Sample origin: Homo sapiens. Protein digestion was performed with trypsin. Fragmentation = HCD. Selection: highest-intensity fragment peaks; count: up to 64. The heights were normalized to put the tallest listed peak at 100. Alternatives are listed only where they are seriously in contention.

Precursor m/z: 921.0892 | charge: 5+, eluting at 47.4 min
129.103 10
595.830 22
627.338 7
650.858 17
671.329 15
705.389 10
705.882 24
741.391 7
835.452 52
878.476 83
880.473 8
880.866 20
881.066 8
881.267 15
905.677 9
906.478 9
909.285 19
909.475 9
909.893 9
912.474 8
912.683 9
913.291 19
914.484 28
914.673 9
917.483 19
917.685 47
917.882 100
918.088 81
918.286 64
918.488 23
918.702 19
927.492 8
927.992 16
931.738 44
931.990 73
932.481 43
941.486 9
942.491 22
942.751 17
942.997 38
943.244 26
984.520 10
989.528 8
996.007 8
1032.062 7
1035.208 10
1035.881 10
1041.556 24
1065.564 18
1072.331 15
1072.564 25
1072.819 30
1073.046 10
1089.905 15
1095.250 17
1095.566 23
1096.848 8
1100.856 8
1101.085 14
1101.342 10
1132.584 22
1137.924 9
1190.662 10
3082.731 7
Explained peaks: 595.83 [b10++], 627.34 [y10++], 650.86 [b11-H2O++], 705.39 [y11++], 741.39 [b12++], 835.45 [y7], 878.48 [b7], 917.48 [parent-H2O^5], 917.69 [parent-NH3^5], 917.88 [parent-NH3^5 isotope], 918.09 [parent-NH3^5 2nd isotope], 918.29 [parent-NH3^5 3rd isotope], 918.49 [y15-H2O++], 927.49 [y15++], 927.99 [y15++ isotope], 932.48 [y8-H2O], 941.49 [y23+++], 1095.25 [y27+++], 1137.92 [y28+++], 1190.66 [b10]
Best hit: TTIYKRDPSKQYGLKMKTSRAFFSEVERRFDAMPFTLR
Conf.: 0.60